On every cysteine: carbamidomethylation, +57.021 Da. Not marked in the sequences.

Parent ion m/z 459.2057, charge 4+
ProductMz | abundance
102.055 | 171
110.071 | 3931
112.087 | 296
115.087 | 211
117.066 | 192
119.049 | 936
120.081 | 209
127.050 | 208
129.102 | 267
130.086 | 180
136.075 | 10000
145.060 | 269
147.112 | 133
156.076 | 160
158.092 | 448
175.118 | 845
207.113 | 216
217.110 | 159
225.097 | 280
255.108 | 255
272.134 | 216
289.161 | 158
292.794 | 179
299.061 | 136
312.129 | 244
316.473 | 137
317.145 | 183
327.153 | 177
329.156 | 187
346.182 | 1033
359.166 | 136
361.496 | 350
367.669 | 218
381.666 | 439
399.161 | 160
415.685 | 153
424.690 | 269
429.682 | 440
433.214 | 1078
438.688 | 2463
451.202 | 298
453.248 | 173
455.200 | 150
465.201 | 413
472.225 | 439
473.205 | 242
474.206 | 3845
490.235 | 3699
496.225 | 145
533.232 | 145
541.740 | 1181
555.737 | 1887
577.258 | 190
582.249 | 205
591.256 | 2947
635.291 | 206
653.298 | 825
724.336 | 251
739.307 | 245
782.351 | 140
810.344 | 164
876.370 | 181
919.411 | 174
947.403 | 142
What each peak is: 102.055: imm(E); 110.071: imm(H); 112.087: imm(R-NH3); 117.066: internal GS-CO; 127.050: internal GS-H2O; 136.075: imm(Y); 145.060: internal GS; 158.092: y1-NH3; 175.118: y1; 217.110: y4²⁺; 225.097: b2; 272.134: y2-NH3; 289.161: y2; 292.794: b7³⁺; 312.129: a3; 316.473: b8³⁺; 317.145: b5²⁺; 327.153: y6²⁺; 329.156: y3-NH3; 346.182: y3; 359.166: internal SDR; 381.666: b6²⁺; 429.682: b7-H2O²⁺; 433.214: y4; 438.688: b7²⁺; 465.201: b8-H2O²⁺; 472.225: y5-H2O; 473.205: y5-NH3; 474.206: b8²⁺; 490.235: y5; 496.225: b4; 555.737: b9²⁺; 582.249: b10-H2O²⁺; 591.256: b10²⁺; 635.291: y6-H2O; 653.298: y6; 724.336: y7; 876.370: b7; 919.411: a8; 947.403: b8
Proposed sequence: HSDRHENAYAYGSGNR (prob. 0.99)
Modifications: none
Formula: C75H108N28O27
Calculated monoisotopic mass: 1832.7939 Da
Backbone bonds with an ion: 13 of 15
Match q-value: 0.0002
Measured neutral mass: 1832.794 Da
Order not shown by the fragments: H1-S2, D3-R4

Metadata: The sample under study is from Brugia malayi. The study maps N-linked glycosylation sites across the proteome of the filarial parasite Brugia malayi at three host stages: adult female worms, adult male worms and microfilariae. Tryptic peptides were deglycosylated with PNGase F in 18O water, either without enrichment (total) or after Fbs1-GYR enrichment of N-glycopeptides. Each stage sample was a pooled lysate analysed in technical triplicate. Conditions of this sample: material: whole worms; time: adult male; treatment: PNGase F deglycosylation in 18O water; extract: total tryptic peptides (no enrichment). The proteins underwent trypsin digestion. Measured on Q Exactive.